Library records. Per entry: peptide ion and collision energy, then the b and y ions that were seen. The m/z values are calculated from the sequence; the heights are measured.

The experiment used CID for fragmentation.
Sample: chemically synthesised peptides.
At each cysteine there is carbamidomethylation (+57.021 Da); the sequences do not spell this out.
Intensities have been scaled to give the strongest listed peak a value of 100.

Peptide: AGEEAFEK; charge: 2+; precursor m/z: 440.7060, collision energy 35
[
129.066 [17] "b2"
147.113 [15] "y1"
247.634 [1] "y4^2"
258.108 [32] "b3"
276.155 [40] "y2"
312.155 [8] "y5^2"
376.677 [51] "y6^2"
387.151 [37] "b4"
405.187 [23] "y7^2"
423.224 [59] "y3"
458.188 [17] "b5"
494.261 [68] "y4"
605.257 [17] "b6"
623.304 [100] "y5"
734.299 [36] "b7"
752.346 [91] "y6"
809.368 [64] "y7"
]

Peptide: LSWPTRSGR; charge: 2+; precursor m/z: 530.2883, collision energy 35
[
175.119 [17] "y1"
201.123 [7] "b2"
232.140 [4] "y2"
238.140 [1] "y4^2"
319.172 [18] "y3"
337.191 [81] "y6^2"
371.206 [5] "b6^2"
387.203 [7] "b3"
414.722 [7] "b7^2"
430.230 [100] "y7^2"
443.233 [8] "b8^2"
473.746 [51] "y8^2"
475.274 [5] "y4"
484.255 [5] "b4"
576.321 [6] "y5"
585.303 [1] "b5"
673.374 [66] "y6"
741.404 [11] "b6"
828.436 [4] "b7"
859.453 [6] "y7"
885.458 [29] "b8"
946.485 [3] "y8"
]

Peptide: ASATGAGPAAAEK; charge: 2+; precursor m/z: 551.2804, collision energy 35
[
159.076 [1] "b2"
230.114 [2] "b3"
276.155 [6] "y2"
293.663 [1] "y6^2"
322.174 [1] "y7^2"
331.161 [16] "b4"
347.193 [16] "y3"
357.693 [1] "y8^2"
386.203 [1] "y9^2"
388.183 [7] "b5"
418.230 [6] "y4"
436.727 [12] "y10^2"
459.220 [22] "b6"
472.246 [28] "y11^2"
489.267 [1] "y5"
515.762 [3] "y12^2"
516.241 [12] "b7"
586.320 [34] "y6"
613.294 [1] "b8"
643.341 [100] "y7"
684.331 [3] "b9"
714.378 [31] "y8"
755.368 [7] "b10"
771.400 [65] "y9"
826.405 [6] "b11"
872.447 [23] "y10"
943.484 [6] "y11"
955.448 [6] "b12"
1030.516 [1] "y12"
]

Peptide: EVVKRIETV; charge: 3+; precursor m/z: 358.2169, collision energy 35
[
118.086 [56] "y1"
219.134 [61] "y2"
229.118 [2] "b2"
306.695 [1] "b5^2"
309.184 [6] "y5^2"
328.187 [1] "b3"
348.177 [10] "y3"
363.237 [1] "b6^2"
373.232 [18] "y6^2"
422.766 [21] "y7^2"
427.758 [3] "b7^2"
456.282 [3] "b4"
461.261 [100] "y4"
472.300 [2] "y8^2"
478.282 [14] "b8^2"
612.383 [1] "b5"
617.362 [3] "y5"
725.467 [1] "b6"
]

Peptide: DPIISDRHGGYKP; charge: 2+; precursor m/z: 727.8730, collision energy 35
[
213.087 [1] "b2"
244.166 [1] "y2"
326.171 [3] "b3"
329.669 [1] "y6^2"
399.211 [1] "b7^2"
407.229 [1] "y3"
439.255 [1] "b4"
464.250 [1] "y4"
465.233 [1] "y8^2"
496.251 [1] "b9^2"
521.272 [1] "y5"
524.762 [1] "b10^2"
526.287 [1] "b5"
565.291 [1] "y10^2"
606.294 [5] "b11^2"
621.833 [3] "y11^2"
641.314 [2] "b6"
658.331 [1] "y6"
670.341 [100] "b12^2"
670.359 [100] "y12^2"
797.415 [1] "b7"
814.432 [5] "y7"
929.459 [1] "y8"
934.474 [2] "b8"
991.496 [1] "b9"
1016.491 [2] "y9"
1048.517 [1] "b10"
1129.575 [1] "y10"
1211.580 [2] "b11"
1242.659 [1] "y11"
1339.675 [1] "b12"
1339.712 [1] "y12"
]

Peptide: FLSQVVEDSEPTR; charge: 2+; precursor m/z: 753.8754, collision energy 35
[
261.160 [4] "b2"
276.167 [2] "y2"
348.192 [3] "b3"
373.219 [54] "y3"
417.185 [1] "y7^2"
466.720 [1] "y8^2"
476.250 [6] "b4"
502.262 [20] "y4"
516.254 [1] "y9^2"
575.319 [34] "b5"
580.283 [3] "y10^2"
589.294 [25] "y5"
623.799 [22] "y11^2"
674.387 [36] "b6"
680.341 [3] "y12^2"
704.321 [39] "y6"
803.430 [12] "b7"
833.364 [61] "y7"
918.457 [15] "b8"
932.432 [100] "y8"
1005.489 [13] "b9"
1031.500 [28] "y9"
1134.531 [36] "b10"
1159.559 [10] "y10"
1231.584 [2] "b11"
1246.591 [20] "y11"
1332.632 [3] "b12"
1359.675 [3] "y12"
]

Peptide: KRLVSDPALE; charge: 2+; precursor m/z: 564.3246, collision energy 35
[
261.145 [10] "y2"
285.203 [1] "b2"
292.698 [1] "b5^2"
332.182 [1] "y3"
350.211 [1] "b6^2"
398.287 [1] "b3"
398.737 [1] "b7^2"
429.234 [69] "y4"
434.256 [10] "b8^2"
490.798 [54] "b9^2"
497.356 [4] "b4"
544.261 [1] "y5"
584.388 [1] "b5"
631.293 [1] "y6"
699.415 [100] "b6"
730.362 [1] "y7"
796.468 [1] "b7"
843.446 [1] "y8"
867.505 [12] "b8"
980.589 [3] "b9"
999.547 [1] "y9"
]

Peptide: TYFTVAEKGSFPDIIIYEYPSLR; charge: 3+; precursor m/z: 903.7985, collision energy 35
[
265.118 [1] "b2"
288.203 [1] "y2"
375.235 [2] "y3"
412.187 [2] "b3"
464.232 [2] "y7^2"
470.742 [1] "b8^2"
472.288 [44] "y4"
499.253 [3] "b9^2"
513.234 [2] "b4"
520.774 [4] "y8^2"
577.316 [1] "y9^2"
612.303 [5] "b5"
616.303 [7] "b11^2"
635.351 [66] "y5"
683.340 [4] "b6"
691.372 [2] "y11^2"
722.343 [13] "b13^2"
739.898 [17] "y12^2"
764.394 [47] "y6"
778.885 [21] "b14^2"
812.383 [14] "b7"
835.427 [82] "b15^2"
856.948 [8] "y14^2"
885.459 [100] "y15^2"
891.969 [46] "b16^2"
927.457 [89] "y7"
940.477 [3] "b8"
949.507 [7] "y16^2"
973.501 [25] "b17^2"
997.499 [5] "b9"
1014.028 [5] "y17^2"
1038.022 [38] "b18^2"
1040.541 [49] "y8"
1049.546 [15] "y18^2"
1084.531 [16] "b10"
1099.081 [3] "y19^2"
1119.554 [42] "b19^2"
1149.604 [6] "y20^2"
1153.625 [22] "y9"
1168.080 [8] "b20^2"
1211.596 [5] "b21^2"
1223.139 [5] "y21^2"
1231.599 [26] "b11"
1266.709 [2] "y10"
1268.138 [6] "b22^2"
1304.670 [1] "y22^2"
1328.652 [2] "b12"
1381.736 [1] "y11"
1443.679 [3] "b13"
1478.789 [1] "y12"
1556.763 [4] "b14"
1669.847 [3] "b15"
1712.889 [1] "y14"
]

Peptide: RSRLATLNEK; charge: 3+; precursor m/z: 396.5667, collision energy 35
[
122.574 [1] "b2^2"
147.113 [8] "y1"
244.140 [1] "b2"
252.145 [1] "y4^2"
257.166 [1] "b4^2"
276.155 [2] "y2"
292.685 [2] "b5^2"
302.669 [1] "y5^2"
338.187 [1] "y6^2"
343.209 [5] "b6^2"
390.198 [100] "y3"
399.751 [3] "b7^2"
400.242 [3] "b3"
456.772 [22] "b8^2"
472.780 [2] "y8^2"
503.282 [3] "y4"
513.326 [4] "b4"
516.296 [1] "y9^2"
521.294 [59] "b9^2"
584.363 [1] "b5"
604.330 [2] "y5"
675.367 [1] "y6"
685.410 [1] "b6"
788.451 [1] "y7"
798.494 [1] "b7"
912.537 [1] "b8"
]

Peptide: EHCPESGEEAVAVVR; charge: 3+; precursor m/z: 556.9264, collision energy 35
[
175.119 [4] "y1"
187.132 [1] "y3^2"
214.073 [1] "b3^2"
267.109 [1] "b2"
272.184 [6] "y5^2"
274.187 [19] "y2"
307.703 [4] "y6^2"
327.121 [2] "b5^2"
370.637 [1] "b6^2"
372.224 [5] "y7^2"
373.256 [46] "y3"
399.148 [2] "b7^2"
427.139 [3] "b3"
444.293 [87] "y4"
463.669 [17] "b8^2"
465.256 [6] "y9^2"
508.772 [6] "y10^2"
524.192 [5] "b4"
528.190 [45] "b9^2"
543.361 [51] "y5"
563.709 [11] "b10^2"
573.293 [1] "y11^2"
613.243 [100] "b11^2"
614.398 [25] "y6"
621.820 [4] "y12^2"
648.762 [66] "b12^2"
653.235 [3] "b5"
698.296 [19] "b13^2"
701.835 [1] "y13^2"
740.267 [4] "b6"
743.441 [12] "y7"
747.830 [17] "b14^2"
770.365 [4] "y14^2"
797.288 [4] "b7"
872.484 [1] "y8"
926.331 [4] "b8"
929.505 [1] "y9"
1016.537 [1] "y10"
1055.373 [2] "b9"
1126.411 [5] "b10"
1225.479 [1] "b11"
]

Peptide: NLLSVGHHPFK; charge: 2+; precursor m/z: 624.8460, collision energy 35
[
228.134 [16] "b2"
294.181 [6] "y2"
333.180 [1] "y5^2"
341.218 [30] "b3"
361.203 [1] "b7^2"
391.234 [60] "y3"
411.224 [4] "y7^2"
428.250 [5] "b4"
454.741 [5] "y8^2"
478.259 [4] "b9^2"
511.283 [63] "y9^2"
527.319 [2] "b5"
528.293 [21] "y4"
551.793 [23] "b10^2"
567.825 [14] "y10^2"
584.340 [4] "b6"
665.352 [13] "y5"
721.399 [25] "b7"
722.373 [65] "y6"
821.442 [28] "y7"
858.458 [78] "b8"
908.474 [100] "y8"
955.511 [2] "b9"
1021.558 [43] "y9"
1102.579 [10] "b10"
1134.642 [1] "y10"
]